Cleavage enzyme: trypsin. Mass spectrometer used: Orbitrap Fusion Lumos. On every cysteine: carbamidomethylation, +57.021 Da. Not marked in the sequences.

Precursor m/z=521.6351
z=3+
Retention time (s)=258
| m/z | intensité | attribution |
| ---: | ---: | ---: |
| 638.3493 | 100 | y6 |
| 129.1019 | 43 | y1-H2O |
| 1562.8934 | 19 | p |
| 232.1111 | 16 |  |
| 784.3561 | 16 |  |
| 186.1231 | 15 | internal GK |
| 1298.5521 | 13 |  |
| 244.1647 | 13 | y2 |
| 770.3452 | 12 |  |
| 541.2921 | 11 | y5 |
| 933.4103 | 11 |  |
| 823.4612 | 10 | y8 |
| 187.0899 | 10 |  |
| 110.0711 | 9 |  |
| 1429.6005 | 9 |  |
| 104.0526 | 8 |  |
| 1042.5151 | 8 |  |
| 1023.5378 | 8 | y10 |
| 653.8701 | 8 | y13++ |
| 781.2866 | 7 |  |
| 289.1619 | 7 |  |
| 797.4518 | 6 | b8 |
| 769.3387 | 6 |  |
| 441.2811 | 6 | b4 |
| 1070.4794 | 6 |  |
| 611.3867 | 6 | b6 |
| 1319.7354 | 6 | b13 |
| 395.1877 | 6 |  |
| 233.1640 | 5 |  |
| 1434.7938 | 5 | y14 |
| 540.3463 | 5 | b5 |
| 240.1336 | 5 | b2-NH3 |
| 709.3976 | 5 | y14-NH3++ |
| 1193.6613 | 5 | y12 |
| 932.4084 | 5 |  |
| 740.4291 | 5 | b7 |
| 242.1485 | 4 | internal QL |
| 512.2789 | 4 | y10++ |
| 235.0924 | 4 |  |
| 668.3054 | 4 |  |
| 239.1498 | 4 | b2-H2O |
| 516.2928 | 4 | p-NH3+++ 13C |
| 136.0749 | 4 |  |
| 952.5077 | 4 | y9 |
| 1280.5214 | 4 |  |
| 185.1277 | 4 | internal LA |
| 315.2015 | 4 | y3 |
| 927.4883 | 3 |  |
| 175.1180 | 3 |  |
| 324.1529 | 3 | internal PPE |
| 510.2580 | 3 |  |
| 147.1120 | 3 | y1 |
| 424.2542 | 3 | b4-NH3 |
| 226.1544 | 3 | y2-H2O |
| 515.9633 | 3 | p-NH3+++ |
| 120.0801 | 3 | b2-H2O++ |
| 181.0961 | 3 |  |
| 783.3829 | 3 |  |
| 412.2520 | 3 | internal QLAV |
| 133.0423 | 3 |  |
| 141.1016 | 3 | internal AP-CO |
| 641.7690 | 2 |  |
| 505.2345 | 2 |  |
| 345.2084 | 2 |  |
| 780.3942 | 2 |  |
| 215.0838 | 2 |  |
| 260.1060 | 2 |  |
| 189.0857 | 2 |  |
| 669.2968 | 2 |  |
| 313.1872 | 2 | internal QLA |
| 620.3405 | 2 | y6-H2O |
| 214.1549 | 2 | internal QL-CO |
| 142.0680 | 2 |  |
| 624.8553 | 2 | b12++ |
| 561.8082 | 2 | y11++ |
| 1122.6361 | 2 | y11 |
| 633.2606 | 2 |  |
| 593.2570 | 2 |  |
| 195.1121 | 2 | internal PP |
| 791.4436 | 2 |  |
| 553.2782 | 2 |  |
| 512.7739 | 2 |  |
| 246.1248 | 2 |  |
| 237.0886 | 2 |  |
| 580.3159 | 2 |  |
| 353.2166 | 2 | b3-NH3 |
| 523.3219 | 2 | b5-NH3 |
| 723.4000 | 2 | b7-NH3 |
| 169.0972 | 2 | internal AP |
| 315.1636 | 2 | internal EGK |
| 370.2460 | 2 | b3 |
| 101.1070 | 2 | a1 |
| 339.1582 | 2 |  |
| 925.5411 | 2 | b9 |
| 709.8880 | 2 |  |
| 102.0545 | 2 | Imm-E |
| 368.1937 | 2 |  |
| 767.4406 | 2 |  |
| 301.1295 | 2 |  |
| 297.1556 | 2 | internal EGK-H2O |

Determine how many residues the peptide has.
Residues: 15.

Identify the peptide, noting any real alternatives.
KQLAVAEGKPPEAPK
Conf.: 0.99

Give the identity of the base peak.
m/z 638.3493: y6, the last 6 residues (PPEAPK), charge 1+.

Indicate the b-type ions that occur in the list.
b3, b4, b5, b6, b7, b8, b9, b12 and b13.